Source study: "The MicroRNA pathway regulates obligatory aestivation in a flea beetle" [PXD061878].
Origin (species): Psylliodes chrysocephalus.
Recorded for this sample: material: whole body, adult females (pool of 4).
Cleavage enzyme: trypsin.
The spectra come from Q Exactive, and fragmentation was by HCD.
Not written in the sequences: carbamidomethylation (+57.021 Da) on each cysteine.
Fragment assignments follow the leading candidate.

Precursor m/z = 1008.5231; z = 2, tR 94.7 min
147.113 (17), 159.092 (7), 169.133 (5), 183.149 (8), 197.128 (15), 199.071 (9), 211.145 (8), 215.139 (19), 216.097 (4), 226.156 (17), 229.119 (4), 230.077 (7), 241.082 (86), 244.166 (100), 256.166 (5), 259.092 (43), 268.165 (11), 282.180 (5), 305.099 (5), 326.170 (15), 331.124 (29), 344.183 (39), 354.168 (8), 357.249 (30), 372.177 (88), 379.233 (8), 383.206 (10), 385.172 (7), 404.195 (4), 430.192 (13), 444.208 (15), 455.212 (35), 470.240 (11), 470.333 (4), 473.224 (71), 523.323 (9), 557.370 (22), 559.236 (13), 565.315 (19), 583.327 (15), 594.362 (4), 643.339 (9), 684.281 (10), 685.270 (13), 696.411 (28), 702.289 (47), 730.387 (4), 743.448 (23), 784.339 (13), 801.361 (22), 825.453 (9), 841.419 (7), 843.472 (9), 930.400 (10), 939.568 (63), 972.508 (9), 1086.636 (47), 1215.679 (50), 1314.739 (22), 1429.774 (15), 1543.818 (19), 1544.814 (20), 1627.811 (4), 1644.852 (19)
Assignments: 147.113: y1, 244.166: y2, 357.249: y3, 470.333: y4, 557.370: y5, 743.448: y6, 939.568: y8, 1086.636: y9, 1215.679: y10, 1314.739: y11, 1429.774: y12, 1543.818: y13, 1644.852: y14, 259.092: b2, 372.177: b3, 473.224: b4, 702.289: b6, 801.361: b7, 930.400: b8, 226.156: y2-H2O, 241.082: b2-H2O, 354.168: b3-H2O, 455.212: b4-H2O, 684.281: b6-H2O, 685.270: b6-NH3, 784.339: b7-NH3, 344.183: a3, 169.133: int(PV-CO), 183.149: int(LP-CO), 197.128: int(PV), 211.145: int(LP), 215.139: int(IT), 216.097: int(TN), 229.119: int(VE), 230.077: int(ND), 331.124: int(TND), 383.206: int(PVW), 430.192: int(TNDV), 444.208: int(ITND), 470.240: int(PVWS), 583.327: int(PVWSL), 696.411: int(PVWSLL), 159.092: immonium W, 1544.814: y13 iso1
Peptide matches:
- (+42.01)-SEITNDVEFPVWSLLPK, probability 99%
Mods: acetylation on the N-terminus | Formula: C94H142N20O29 | Calculated mass: 2015.0252 Da | Precursor mass error: +3.2 ppm | Explained intensity: 87% | Bonds covered: 14 of 16 | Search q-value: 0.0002 | Source protein: Tripeptidyl-peptidase 2 (PSYICH_LOCUS4448, A0A9P0CNZ8) | Protein positions: 2-18 | Protein's organism: Psylliodes chrysocephalus